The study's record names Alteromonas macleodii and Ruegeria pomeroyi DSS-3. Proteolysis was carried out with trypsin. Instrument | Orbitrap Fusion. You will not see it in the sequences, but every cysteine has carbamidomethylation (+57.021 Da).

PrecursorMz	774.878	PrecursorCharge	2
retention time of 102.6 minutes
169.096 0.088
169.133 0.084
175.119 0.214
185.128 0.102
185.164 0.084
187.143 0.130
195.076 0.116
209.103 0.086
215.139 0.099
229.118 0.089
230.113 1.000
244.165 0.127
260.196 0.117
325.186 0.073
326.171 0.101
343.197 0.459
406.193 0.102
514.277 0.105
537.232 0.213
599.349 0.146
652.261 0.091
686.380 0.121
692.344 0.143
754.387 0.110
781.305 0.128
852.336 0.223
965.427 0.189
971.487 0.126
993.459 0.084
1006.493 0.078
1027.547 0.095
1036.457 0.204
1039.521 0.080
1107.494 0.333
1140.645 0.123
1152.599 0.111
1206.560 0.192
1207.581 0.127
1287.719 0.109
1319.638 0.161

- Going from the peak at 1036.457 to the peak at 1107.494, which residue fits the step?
  Gap of 71.037 observed, consistent with residue mass 71.037 for alanine (A).

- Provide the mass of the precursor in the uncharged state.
  That works out to 1547.741 Da: (m/z − 1.00728) × 2.

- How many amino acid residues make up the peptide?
  It contains 15 residues.

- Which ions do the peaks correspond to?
  y_4 at 406.193 | y_5 +M at 537.232 | y_6 +D at 652.261 | y_7 +E at 781.305 | y_8 +A at 852.336 | y_9 +L at 965.427 | y_10 +A at 1036.457 | y_11 +A at 1107.494 | y_12 +V at 1206.560 | y_13 +L at 1319.638 | b_2 +TQ at 230.113 | b_3 +L at 343.197 | b_3-H2O at 325.186 | b_3-NH3 at 326.171 | int. AL at 185.128

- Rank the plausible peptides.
  TQLVAALAEDMGSDK (confident, 99%)

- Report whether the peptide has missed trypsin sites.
  Missed cleavages: none.

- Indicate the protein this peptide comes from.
  DNA-binding protein HU (hup, Q5LM20, Ruegeria pomeroyi), residues 4 to 18.

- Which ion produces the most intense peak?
  Identity of m/z 230.113: b_2 - the first 2 residues (TQ), charge 1+.